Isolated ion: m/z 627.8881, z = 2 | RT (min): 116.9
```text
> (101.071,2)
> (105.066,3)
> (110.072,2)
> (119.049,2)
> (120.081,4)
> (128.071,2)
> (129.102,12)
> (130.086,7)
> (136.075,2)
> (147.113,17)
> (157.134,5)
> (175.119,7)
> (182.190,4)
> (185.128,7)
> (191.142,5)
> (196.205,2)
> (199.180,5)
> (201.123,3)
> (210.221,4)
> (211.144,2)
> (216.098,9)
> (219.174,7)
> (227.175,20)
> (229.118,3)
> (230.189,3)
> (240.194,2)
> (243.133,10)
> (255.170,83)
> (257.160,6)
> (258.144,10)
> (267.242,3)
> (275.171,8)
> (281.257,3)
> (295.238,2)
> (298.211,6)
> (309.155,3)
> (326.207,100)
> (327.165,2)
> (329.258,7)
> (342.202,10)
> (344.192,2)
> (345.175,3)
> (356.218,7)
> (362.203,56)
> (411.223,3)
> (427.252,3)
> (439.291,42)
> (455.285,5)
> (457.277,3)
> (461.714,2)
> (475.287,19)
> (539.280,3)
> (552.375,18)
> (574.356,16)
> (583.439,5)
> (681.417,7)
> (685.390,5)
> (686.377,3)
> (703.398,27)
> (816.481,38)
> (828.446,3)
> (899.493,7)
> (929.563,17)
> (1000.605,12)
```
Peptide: [Formyl]-LIALLEVLSQK [90%]
Modified residues: formylation on the N-terminus | Chemical formula: C58H103N13O17 | Calculated monoisotopic mass: 1253.7595 Da | Precursor mass error: +1.7 ppm | Backbone bonds with an ion: 9 of 10 | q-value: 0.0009 | Measured neutral mass: 1253.762 Da
Peak assignments: y1 at 147.113, y2 at 275.171, y3 at 362.203, y4 at 475.287, y5 at 574.356, y6 at 703.398, y7 at 816.481, y8 at 929.563, y9 at 1000.605, b2 at 255.170, b3 at 326.207, b4 at 439.291, b5 at 552.375, b6 at 681.417, y1-H2O at 129.102, y1-NH3 at 130.086, y2-H2O at 257.160, y2-NH3 at 258.144, y3-H2O at 344.192, y3-NH3 at 345.175, y4-H2O at 457.277, y6-H2O at 685.390, y6-NH3 at 686.377, a2 at 227.175, a3 at 298.211, int IA-CO at 157.134, int IA at 185.128, int LS at 201.123, int SQ at 216.098, int EV at 229.118, int LE at 243.133, int LEV at 342.202, int LLE at 356.218, int ALLE at 427.252, int LLEV at 455.285, Q immonium at 101.071

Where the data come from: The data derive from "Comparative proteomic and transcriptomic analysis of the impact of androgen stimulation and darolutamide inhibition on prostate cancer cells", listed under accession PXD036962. In terms of species, the sample is from Homo sapiens. Conditions of this sample: strain: VCaP; material: prostate cancer cell line. Cleaved with trypsin. For these measurements the instrument was Q Exactive Plus and fragmentation was done by HCD.